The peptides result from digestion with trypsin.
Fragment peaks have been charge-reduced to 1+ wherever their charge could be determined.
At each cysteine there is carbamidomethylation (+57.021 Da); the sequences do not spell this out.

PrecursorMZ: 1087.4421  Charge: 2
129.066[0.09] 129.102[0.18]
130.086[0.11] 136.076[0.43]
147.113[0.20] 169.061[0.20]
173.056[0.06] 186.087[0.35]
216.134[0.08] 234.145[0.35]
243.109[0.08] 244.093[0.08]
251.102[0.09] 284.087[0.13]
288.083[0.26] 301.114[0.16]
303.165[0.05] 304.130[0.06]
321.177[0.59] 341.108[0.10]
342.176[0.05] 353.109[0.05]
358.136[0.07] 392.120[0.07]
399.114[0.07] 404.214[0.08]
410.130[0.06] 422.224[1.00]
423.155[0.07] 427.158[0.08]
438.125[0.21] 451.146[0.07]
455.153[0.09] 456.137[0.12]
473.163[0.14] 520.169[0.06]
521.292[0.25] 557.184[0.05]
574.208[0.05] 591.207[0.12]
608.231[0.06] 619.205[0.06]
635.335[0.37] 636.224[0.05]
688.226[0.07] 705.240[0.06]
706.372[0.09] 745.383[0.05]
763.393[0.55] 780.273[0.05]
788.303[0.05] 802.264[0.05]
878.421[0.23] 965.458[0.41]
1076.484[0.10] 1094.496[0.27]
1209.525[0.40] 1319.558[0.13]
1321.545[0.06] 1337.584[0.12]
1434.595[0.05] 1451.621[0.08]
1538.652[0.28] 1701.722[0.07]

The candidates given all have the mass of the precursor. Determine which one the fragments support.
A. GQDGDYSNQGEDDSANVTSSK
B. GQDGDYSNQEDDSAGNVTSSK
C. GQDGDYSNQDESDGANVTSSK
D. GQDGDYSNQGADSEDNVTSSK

Option C, GQDGDYSNQDESDGANVTSSK.

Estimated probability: 99%
Interpreted peaks:
y1: 147.113
y2: 234.145
y3: 321.177
y4: 422.224
y5: 521.292
y6: 635.335
y7: 706.372
y8: 763.393
y9: 878.421
y10: 965.458
y11: 1094.496
y12: 1209.525
y13: 1337.584
y14: 1451.621
y15: 1538.652
y16: 1701.722
b2: 186.087
b3: 301.114
b4: 358.136
b5: 473.163
b6: 636.224
y1-18: 129.102
y1-17: 130.086
y2-18: 216.134
y3-18: 303.165
y4-18: 404.214
y8-18: 745.383
y11-18: 1076.484
y14-17: 1434.595
b2-17: 169.061
b3-17: 284.087
b4-17: 341.108
b5-18: 455.153
b5-17: 456.137
b6-17: 619.205
b7-18: 705.240
a6: 608.231
internal GA: 129.066
internal DG: 173.056
internal NQ: 243.109
internal QD: 244.093
internal YS: 251.102
internal DGD: 288.083
internal GANV: 342.176
internal DGDY: 451.146
Imm-Y: 136.076